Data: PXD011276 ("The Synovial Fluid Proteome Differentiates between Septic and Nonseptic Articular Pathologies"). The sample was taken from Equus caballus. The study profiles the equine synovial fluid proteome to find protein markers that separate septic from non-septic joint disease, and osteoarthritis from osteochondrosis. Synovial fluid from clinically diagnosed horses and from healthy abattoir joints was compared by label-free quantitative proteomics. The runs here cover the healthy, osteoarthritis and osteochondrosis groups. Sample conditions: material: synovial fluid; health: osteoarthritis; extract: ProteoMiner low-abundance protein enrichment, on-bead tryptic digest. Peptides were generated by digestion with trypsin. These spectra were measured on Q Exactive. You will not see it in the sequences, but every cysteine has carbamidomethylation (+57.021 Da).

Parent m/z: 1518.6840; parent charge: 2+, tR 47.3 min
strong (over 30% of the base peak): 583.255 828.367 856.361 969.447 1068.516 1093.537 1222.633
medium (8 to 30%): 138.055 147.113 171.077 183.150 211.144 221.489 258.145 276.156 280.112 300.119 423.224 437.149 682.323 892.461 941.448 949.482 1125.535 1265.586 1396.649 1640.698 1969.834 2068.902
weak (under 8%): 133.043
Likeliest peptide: STELCAGHLVGGVDSCQGDSGGPLVCFEK
Assignment confidence: 0.99
Also possible: none
Elemental formula: C125H198N36O46S3
Ions assigned:
147.113,y1
276.156,y2
423.224,y3
583.255,y4
682.323,y5
892.461,y7
949.482,y8
1093.537,y10
1265.586,y12
1640.698,y15
856.361,b8
969.447,b9
1068.516,b10
1125.535,b11
1396.649,b14
258.145,y2-H2O
171.077,b2-H2O
300.119,b3-H2O
828.367,a8
941.448,a9
183.150,int. PL-CO
211.144,int. PL
437.149,int. CFE
133.043,imm(C(cam))